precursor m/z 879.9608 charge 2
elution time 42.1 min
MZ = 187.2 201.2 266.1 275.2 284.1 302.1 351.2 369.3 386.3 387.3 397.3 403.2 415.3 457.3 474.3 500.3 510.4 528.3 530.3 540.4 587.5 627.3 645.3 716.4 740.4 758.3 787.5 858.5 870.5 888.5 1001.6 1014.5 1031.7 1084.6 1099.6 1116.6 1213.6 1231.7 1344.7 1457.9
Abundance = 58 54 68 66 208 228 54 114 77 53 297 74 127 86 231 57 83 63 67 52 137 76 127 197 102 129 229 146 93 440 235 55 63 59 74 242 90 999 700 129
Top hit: EATLIDDLTAEIAQGAK
P(correct): 99%
Also possible: n/a
Modifications: none
Calculated monoisotopic mass: 1757.9047 Da
Matched intensity: 84%
Residues whose order the peaks leave open: E1-T3, G15-K17
Annotated peaks: y3 275.2 | y4 403.2 | y5 474.3 | y6 587.5 | y7 716.4 | y8 787.5 | y9 888.5 | y10 1001.6 | y11 1116.6 | y12 1231.7 | y13 1344.7 | y14 1457.9 | b3 302.1 | b4 415.3 | b5 528.3 | b7 758.3 | y4-NH3 386.3 | y5-NH3 457.3 | y9-H2O 870.5 | y11-NH3 1099.6 | y12-H2O 1213.6 | b3-H2O 284.1 | b4-H2O 397.3 | b5-H2O 510.4 | b7-H2O 740.4 | a5 500.3

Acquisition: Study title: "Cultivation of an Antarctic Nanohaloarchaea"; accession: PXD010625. Experimental condition: run type: fraction series; organism: Candidatus Nanohaloarchaeum antarcticus with Halorubrum lacusprofundi (enrichment co-culture); material: cells (whole cell protein extract); extract: SDS-PAGE gel slice, in-gel trypsin digest; fraction: gel slice below 52 kDa. Peptides were generated by digestion with trypsin. Measured on Orbitrap Fusion Lumos. Fragments were measured at unit resolution, so match them within 0.5 m/z.